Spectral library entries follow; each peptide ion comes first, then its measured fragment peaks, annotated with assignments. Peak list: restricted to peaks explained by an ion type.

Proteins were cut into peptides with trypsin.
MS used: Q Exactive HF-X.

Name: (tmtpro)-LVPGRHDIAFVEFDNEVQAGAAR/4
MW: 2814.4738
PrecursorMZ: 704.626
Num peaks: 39
120.081 36 imm F
155.082 3 int(PG)
158.092 4 y(1)-NH3
175.119 12 y(1)
200.103 3 int(QA)
226.082 5 int(NE-H2O)
229.129 4 y(2)-NH3
230.077 6 int(DN)
244.093 6 int(NE)
246.156 4 y(2)
263.102 6 int(FD)
357.187 5 y(4)-NH3
374.215 25 y(4)
398.241 3 b(8)+++
418.298 12 b(1)
421.921 4 b(9)+++
445.252 37 y(5)
517.367 10 b(2)
546.981 4 b(12)+++
556.285 16 y(6)-NH3
573.310 71 y(6)
596.859 13 b(8)++
672.380 46 y(7)
783.413 4 y(8)-H2O
801.422 7 y(8)
915.465 14 y(9)
1030.493 7 y(10)
1072.559 13 b(16)++
1079.627 44 b(7)
1160.532 5 y(11)-NH3
1263.750 77 b(9)
1382.823 22 a(10)
1410.817 98 b(10)
1509.887 67 b(11)
1638.928 100 b(12)
1785.995 8 b(13)
1901.025 37 b(14)
2015.068 20 b(15)
2144.108 10 b(16)
P(correct): 99%

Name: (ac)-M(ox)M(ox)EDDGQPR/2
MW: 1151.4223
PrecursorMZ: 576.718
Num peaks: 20
162.059 8 a(1)
175.119 28 y(1)
190.053 100 b(1)
249.090 11 int(M(ox)E-CO)
255.145 33 y(2)-NH3
272.172 84 y(2)
273.091 7 b(2)-CH4SO
277.085 22 int(M(ox)E)
337.088 20 b(2)
400.230 5 y(3)
457.252 94 y(4)
507.140 7 int(M(ox)EDD)
544.720 17 p-CH4SO++
572.280 61 y(5)
670.282 5 y(6)-NH3
687.306 87 y(6)
798.340 21 y(7)-H2O
816.348 58 y(7)
899.386 82 y(8)-CH4SO
963.388 17 y(8)
P(correct): 99%

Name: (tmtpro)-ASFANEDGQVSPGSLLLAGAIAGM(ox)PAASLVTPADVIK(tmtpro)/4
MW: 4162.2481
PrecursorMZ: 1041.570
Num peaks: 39
169.097 7 int(PA)
224.103 6 int(SPG-H2O)
240.134 8 int(PAA)
242.114 7 int(SPG)
284.124 15 int(PAD)
355.198 15 int(PGSL)
376.252 9 b(1)
383.193 8 int(PADV)
440.250 6 int(PAASL)
451.320 62 y(1)
463.284 6 b(2)
468.283 13 int(PGSLL)
539.320 7 int(PAASLV)
564.405 49 y(2)
610.353 13 b(3)
663.473 19 y(3)
681.390 19 b(4)
778.500 18 y(4)
795.433 14 b(5)
849.538 8 y(5)
924.476 23 b(6)
946.591 100 y(6)
1039.501 18 b(7)
1047.638 52 y(7)
1096.523 12 b(8)
1146.707 22 y(8)
1196.590 5 a(9)
1206.571 7 b(9)-H2O
1224.583 46 b(9)
1259.794 5 y(9)
1305.638 9 b(10)-H2O
1323.652 90 b(10)
1346.824 9 y(10)
1392.671 35 b(11)-H2O
1410.684 78 b(11)
1585.953 16 y(13)
1746.862 7 b(15)-H2O
1859.946 5 b(16)-H2O
1877.960 8 b(16)
P(correct): 98%

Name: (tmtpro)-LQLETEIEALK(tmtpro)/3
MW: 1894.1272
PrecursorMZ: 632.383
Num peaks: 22
213.087 19 int(ET-H2O)
215.139 7 int(LE-CO)
225.123 5 int(LE-H2O)
231.098 14 int(ET)
243.134 12 int(LE)
305.214 8 tag ion
418.299 19 b(1)
451.320 100 y(1)
546.357 49 b(2)
564.405 46 y(2)
635.443 27 y(3)
642.414 6 b(3)-NH3
659.441 42 b(3)
746.474 8 y(4)-H2O
764.482 26 y(4)
788.484 40 b(4)
871.521 21 b(5)-H2O
877.567 5 y(5)
889.531 38 b(5)
990.575 5 a(6)
1000.564 46 b(6)-H2O
1018.574 58 b(6)
P(correct): 99%